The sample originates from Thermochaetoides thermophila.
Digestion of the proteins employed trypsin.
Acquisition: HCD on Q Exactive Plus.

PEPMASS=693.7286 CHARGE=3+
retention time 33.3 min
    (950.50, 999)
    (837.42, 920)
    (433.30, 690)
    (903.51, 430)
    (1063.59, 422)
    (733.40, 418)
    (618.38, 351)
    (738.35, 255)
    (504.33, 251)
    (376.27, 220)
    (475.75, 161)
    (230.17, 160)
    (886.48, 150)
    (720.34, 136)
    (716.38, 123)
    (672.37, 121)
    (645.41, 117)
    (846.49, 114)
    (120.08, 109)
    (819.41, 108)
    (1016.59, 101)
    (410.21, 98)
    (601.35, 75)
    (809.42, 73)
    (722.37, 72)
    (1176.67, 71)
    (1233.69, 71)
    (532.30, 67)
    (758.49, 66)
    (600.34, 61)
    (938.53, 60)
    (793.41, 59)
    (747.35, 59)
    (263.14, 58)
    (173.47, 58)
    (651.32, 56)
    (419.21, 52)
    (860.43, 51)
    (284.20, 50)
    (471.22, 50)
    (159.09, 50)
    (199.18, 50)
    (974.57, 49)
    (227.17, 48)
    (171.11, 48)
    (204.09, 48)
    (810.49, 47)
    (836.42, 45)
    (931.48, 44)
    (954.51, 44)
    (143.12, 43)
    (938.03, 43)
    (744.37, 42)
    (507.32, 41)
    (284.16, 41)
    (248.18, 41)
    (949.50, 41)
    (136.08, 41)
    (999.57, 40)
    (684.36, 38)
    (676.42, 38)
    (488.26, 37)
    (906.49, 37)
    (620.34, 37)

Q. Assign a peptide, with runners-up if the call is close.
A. {"(tmt)-EEYSVLLLGLDNAGK(tmt)": "99%"}

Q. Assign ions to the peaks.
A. {"950.50": "b6", "837.42": "b5", "433.30": "y2", "903.51": "y7", "1063.59": "b7", "733.40": "y5", "618.38": "y4", "738.35": "b4", "504.33": "y3", "376.27": "y1", "230.17": "cleaved tag", "886.48": "y7-NH3", "720.34": "b4-H2O", "716.38": "y5-NH3", "846.49": "y6", "819.41": "b5-H2O", "1016.59": "y8", "601.35": "y4-NH3", "809.42": "a5", "1176.67": "b8", "1233.69": "b9", "651.32": "b3", "284.20": "LLG internal", "199.18": "LL-CO internal", "227.17": "LL internal", "171.11": "LG internal", "143.12": "LG-CO internal", "136.08": "imm Y", "999.57": "y8-NH3", "488.26": "b2"}
Probably mixed in: (tmt)-AMEEGLAQLLAGC(cam)EK(tmt), 3+, precursor 693.37. Ions: y4 722.37, b5 747.35, y5 793.41, b6 860.43, y6 906.49, b7 931.48